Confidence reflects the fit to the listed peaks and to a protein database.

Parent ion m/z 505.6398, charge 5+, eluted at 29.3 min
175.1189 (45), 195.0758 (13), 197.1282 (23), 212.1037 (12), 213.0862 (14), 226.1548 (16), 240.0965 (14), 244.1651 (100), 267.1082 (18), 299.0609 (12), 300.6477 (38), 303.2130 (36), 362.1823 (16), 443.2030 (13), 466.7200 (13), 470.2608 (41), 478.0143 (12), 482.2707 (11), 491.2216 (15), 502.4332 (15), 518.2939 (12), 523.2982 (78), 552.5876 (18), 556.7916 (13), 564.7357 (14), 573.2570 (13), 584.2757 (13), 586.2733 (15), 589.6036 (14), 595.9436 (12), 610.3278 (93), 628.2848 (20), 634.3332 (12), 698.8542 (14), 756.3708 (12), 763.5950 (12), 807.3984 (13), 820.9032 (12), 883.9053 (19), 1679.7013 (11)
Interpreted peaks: {"y(1)": 175.1189, "y(2)": 303.2130, "y(4)": 523.2982, "y(5)": 610.3278, "y(10)++": 634.3332, "y(11)++": 698.8542, "b(3)": 362.1823, "b(4)": 491.2216, "b(5)": 628.2848, "b(7)++": 443.2030, "b(9)++": 564.7357, "b(13)+++": 552.5876, "a(2)": 197.1282, "HE internal": 267.1082}
ID: [Gln->pyro-Glu]-QIHEHEQENELREQMSGYKR
Est. probability: 0.99
Modified residues: cyclisation to pyroglutamate on the N-terminus; Chemical formula: C105H162N34O37S; Monoisotopic mass: 2523.1561 Da; From protein: Serine/threonine-protein kinase TAO3 (TAOK3, Q9H2K8); Position in protein: 447-466; Residues the ladder does not order: Q1-H3, E6-Q7, E8-N9, L11-E13, Q14-M15, G17-Y18

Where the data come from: The sample under study is from Homo sapiens. Recorded for this sample: clinical group: rheumatoid arthritis; material: CD14+ monocytes; method: LC-MS/MS Q Exactive. Digestion protease: trypsin. MS/MS fragmentation: HCD.